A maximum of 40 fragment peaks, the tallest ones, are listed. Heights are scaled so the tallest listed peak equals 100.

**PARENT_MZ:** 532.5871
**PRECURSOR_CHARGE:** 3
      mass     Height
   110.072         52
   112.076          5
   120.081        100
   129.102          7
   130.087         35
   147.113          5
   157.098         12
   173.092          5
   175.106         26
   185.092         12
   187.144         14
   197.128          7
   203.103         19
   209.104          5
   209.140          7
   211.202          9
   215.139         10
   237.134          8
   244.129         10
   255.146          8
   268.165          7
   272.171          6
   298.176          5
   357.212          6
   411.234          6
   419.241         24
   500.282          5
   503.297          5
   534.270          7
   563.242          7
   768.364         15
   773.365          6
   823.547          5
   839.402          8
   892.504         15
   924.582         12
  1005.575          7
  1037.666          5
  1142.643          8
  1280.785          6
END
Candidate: REDMLQLFADSDR
How sure: 0.60
What each peak is: 563.242 y5, 773.365 b6, 120.081 imm(F)

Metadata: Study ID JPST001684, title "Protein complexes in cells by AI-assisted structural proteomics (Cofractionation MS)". Derived from Bacillus subtilis subsp. subtilis str. 168. Cleaved with trypsin. The measurements were made on Q Exactive.